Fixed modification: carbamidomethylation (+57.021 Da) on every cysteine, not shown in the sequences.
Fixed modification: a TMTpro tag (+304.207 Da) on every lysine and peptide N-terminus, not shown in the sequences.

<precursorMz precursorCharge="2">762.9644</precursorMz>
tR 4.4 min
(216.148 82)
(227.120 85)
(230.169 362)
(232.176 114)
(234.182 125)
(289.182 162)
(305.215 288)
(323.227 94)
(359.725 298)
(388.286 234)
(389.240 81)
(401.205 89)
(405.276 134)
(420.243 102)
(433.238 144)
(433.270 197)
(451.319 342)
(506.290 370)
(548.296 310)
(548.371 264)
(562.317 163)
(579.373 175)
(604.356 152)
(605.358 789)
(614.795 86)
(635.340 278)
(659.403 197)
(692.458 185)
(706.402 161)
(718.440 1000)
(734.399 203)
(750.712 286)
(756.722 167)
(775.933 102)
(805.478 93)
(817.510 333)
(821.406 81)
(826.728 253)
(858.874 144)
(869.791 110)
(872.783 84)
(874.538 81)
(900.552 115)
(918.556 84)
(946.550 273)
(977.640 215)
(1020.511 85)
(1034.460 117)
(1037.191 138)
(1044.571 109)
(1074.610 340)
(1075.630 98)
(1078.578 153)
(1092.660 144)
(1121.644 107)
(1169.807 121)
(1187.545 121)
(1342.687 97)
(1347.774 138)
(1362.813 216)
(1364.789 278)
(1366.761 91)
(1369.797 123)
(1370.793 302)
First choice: QN[+0.9840]SVVLQK
Reliability: 99%
Alternative assignments: none close
Chemical formula: C55[13C]14H119N13[15N]4O20 | Monoisotopic mass: 1523.9168 Da | Share of listed intensity explained: 28% | Bonds covered: 7 of 7 | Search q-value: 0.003 | From protein: Collagen alpha-1(XII) chain (COL12A1, Q99715) | Residues: 1805-1812 | Species: Homo sapiens
Ion assignments: 451.32 = y1, 1074.61 = b7, 548.30 = b2, 305.22 = intact tag, 635.34 = b3, 946.55 = b6, 977.64 = y6, 734.40 = b4, 433.27 = b1, 692.46 = y3, 579.37 = y2, 706.40 = a4, 1092.66 = y7, 405.28 = a1, 1075.63 = y7-NH3, 401.21 = int. N[+0.9840]SVV, 918.56 = a6

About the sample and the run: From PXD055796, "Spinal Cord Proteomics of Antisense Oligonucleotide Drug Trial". Origin (species): Homo sapiens. Experimental condition: run type: fraction series; material: spinal cord tissue; extract: high-pH reversed-phase peptide fraction; fraction: 86. Enzymatic digestion was performed using trypsin. Spectra from Orbitrap Astral, fragmentation method HCD.